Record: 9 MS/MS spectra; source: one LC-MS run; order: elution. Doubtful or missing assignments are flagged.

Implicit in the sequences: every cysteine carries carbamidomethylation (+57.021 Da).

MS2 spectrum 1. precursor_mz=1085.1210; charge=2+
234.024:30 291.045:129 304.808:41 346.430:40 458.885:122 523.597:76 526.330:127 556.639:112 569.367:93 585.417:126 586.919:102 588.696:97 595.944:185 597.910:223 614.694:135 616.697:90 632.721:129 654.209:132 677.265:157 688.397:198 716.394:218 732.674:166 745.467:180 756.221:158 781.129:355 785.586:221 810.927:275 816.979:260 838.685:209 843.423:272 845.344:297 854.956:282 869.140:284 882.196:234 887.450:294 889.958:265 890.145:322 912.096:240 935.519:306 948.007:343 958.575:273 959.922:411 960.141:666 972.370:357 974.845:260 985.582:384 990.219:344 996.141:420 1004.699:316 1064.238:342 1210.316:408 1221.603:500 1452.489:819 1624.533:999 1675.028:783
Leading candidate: no peptide assigned

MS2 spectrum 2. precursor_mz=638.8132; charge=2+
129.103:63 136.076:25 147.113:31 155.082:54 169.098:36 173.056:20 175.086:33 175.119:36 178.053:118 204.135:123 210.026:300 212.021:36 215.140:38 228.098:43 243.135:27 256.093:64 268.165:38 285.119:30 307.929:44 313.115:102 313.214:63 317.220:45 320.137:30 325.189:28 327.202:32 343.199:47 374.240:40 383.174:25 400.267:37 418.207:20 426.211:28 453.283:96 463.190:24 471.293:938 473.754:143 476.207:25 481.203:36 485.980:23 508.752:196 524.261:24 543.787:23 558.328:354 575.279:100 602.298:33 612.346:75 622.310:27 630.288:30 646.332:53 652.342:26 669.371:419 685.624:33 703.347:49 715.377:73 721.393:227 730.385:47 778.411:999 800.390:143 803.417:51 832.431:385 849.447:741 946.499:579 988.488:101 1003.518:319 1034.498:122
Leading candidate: unknown

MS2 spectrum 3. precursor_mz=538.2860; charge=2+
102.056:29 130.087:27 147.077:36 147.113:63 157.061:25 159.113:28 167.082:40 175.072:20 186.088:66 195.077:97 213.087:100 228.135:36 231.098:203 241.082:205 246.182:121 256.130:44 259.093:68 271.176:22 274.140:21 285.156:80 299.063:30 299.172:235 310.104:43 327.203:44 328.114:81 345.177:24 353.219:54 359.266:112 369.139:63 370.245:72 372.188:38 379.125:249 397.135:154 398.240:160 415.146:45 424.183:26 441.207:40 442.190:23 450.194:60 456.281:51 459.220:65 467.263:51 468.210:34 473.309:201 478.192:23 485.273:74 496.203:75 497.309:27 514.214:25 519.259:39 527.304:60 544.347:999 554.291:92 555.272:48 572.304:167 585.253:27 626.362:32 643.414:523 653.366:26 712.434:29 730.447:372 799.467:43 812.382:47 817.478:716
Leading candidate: no confident match

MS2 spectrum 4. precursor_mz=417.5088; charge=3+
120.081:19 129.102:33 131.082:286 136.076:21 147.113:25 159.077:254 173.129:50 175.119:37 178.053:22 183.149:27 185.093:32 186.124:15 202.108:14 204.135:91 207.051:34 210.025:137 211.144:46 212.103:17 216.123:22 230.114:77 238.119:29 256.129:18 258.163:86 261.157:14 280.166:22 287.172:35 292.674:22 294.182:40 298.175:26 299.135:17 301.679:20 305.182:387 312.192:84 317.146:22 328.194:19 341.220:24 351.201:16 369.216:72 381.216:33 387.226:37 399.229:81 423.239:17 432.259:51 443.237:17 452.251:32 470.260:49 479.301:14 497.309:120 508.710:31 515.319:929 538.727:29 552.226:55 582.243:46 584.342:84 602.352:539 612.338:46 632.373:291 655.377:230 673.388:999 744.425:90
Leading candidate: none found

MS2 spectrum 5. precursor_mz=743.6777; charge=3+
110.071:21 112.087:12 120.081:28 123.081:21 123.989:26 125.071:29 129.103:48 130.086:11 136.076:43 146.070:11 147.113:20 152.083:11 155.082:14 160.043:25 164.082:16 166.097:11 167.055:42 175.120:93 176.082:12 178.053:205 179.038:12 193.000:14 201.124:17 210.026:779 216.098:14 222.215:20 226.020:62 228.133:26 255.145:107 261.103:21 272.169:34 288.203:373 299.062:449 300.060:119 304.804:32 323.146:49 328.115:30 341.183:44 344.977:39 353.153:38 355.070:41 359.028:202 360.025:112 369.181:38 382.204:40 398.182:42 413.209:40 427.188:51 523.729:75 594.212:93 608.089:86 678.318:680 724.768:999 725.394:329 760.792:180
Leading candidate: unassigned

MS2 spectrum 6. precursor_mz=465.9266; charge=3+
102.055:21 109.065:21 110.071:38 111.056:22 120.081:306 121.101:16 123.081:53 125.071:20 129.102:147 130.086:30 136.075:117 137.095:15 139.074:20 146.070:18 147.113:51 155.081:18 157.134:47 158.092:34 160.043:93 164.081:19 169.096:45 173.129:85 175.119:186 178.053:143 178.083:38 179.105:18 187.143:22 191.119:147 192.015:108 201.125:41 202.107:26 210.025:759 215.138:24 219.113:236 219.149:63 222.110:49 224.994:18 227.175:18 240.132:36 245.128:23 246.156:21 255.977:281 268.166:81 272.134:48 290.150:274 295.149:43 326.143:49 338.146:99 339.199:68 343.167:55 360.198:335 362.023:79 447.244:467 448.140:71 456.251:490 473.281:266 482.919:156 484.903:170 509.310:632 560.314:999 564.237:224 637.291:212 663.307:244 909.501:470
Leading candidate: unassigned

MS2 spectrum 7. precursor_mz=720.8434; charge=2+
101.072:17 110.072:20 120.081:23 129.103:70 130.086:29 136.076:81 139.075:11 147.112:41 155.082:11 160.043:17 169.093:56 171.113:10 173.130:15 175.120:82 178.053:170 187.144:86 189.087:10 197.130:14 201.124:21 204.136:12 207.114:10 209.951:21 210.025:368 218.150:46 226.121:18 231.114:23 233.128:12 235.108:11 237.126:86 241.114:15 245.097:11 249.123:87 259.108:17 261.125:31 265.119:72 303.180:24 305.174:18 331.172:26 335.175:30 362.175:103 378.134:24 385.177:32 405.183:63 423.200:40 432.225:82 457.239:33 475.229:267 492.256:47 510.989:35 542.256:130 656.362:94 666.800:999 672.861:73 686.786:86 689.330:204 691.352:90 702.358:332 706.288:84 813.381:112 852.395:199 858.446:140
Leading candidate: unassigned

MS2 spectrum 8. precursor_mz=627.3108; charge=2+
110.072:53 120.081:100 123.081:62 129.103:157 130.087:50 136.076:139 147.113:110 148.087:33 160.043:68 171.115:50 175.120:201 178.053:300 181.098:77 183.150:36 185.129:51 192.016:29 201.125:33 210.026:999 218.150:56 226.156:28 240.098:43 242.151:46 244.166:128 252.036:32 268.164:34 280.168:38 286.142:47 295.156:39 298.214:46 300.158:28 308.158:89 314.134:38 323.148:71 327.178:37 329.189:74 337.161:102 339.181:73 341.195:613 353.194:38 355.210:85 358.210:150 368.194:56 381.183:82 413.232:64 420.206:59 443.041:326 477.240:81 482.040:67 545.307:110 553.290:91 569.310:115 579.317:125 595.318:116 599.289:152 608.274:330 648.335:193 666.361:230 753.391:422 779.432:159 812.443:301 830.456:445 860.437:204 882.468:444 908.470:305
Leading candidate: LGDNTFTFNPK (favoured, 80%)
Assignments: imm(F) (120.08), y(1)-H2O (129.10), y(1)-NH3 (130.09), y(1) (147.11), b(2) (171.12), y(2)-H2O (226.16), y(2) (244.17), b(3) (286.14), y(5)-NH3 2+ (295.16), y(3) (358.21), y(6)-H2O 2+ (368.19), y(6) (753.39)

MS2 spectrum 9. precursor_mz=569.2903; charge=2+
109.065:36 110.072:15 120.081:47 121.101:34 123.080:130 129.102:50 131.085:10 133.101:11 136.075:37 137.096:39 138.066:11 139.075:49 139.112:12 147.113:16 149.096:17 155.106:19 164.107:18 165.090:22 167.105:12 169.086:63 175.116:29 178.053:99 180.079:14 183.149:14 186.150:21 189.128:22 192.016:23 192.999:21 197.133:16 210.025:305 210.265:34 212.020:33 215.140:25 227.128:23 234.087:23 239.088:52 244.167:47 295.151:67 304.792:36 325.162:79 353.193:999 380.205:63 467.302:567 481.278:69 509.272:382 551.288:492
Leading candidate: no reliable match

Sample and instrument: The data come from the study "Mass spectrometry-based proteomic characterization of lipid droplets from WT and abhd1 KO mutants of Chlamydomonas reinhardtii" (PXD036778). Sample origin: Chlamydomonas reinhardtii. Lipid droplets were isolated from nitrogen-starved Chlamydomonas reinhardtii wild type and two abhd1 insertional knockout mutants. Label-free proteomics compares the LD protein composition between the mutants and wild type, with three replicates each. The sample: material: isolated lipid droplets; treatment: nitrogen starvation; genotype: wild type. The peptides come from proteins digested with trypsin. Analysis was carried out on Q Exactive HF.